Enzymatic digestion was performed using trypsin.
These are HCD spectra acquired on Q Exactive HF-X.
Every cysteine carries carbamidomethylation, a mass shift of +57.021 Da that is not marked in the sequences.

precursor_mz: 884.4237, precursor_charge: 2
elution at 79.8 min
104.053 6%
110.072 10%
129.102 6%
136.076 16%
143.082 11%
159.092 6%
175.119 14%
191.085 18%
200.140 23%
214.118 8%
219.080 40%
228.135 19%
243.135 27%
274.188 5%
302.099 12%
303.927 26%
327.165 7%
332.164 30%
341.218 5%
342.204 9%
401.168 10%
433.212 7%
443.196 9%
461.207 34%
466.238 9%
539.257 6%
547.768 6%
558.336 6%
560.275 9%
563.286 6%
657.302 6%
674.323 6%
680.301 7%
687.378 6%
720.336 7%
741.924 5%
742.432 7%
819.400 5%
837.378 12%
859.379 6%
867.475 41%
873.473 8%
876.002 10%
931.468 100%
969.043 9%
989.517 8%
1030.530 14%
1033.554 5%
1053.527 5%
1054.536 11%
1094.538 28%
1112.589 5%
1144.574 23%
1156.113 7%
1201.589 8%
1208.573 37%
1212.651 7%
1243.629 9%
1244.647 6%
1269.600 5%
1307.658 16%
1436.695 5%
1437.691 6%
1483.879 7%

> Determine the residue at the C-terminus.
Arginine, written R.

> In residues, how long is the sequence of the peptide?
The peptide is 15 residues long.

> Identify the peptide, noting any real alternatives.
SMLEVNYPM[Oxidation]ENGIVR 0.99

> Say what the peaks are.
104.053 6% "immonium M"
110.072 10% "none"
129.102 6% "none"
136.076 16% "immonium Y"
143.082 11% "none"
159.092 6% "none"
175.119 14% "y1"
191.085 18% "a2"
200.140 23% "none"
214.118 8% "internal-VN"
219.080 40% "b2"
228.135 19% "none"
243.135 27% "internal-LE"
274.188 5% "y2"
302.099 12% "none"
303.927 26% "none"
327.165 7% "none"
332.164 30% "b3"
341.218 5% "none"
342.204 9% "internal-LEV"
401.168 10% "none"
433.212 7% "a4"
443.196 9% "b4-H2O"
461.207 34% "b4"
466.238 9% "y8++"
539.257 6% "y9-NH3++"
547.768 6% "y9++"
558.336 6% "y5"
560.275 9% "b5"
563.286 6% "none"
657.302 6% "none"
674.323 6% "b6"
680.301 7% "none"
687.378 6% "y6"
720.336 7% "none"
741.924 5% "none"
742.432 7% "none"
819.400 5% "none"
837.378 12% "b7"
859.379 6% "none"
867.475 41% "y8-CH4SO"
873.473 8% "none"
876.002 10% "none"
931.468 100% "y8"
969.043 9% "none"
989.517 8% "none"
1030.530 14% "y9-CH4SO"
1033.554 5% "none"
1053.527 5% "none"
1054.536 11% "none"
1094.538 28% "y9"
1112.589 5% "none"
1144.574 23% "y10-CH4SO"
1156.113 7% "none"
1201.589 8% "none"
1208.573 37% "y10"
1212.651 7% "none"
1243.629 9% "none"
1244.647 6% "none"
1269.600 5% "none"
1307.658 16% "none"
1436.695 5% "y12"
1437.691 6% "y12 M+1"
1483.879 7% "none"

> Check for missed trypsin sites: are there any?
The peptide contains none.

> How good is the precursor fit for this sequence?
The error is -0.2 ppm, given a calculated m/z of 884.4238.

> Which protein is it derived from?
Actin-related protein 2 (Actr2, P61161), residues 66 to 80 (not unique: other genes encoding it, 1).

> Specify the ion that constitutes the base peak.
What appears at m/z 931.468 is y8, namely the last 8 residues (PMENGIVR), charge 1+.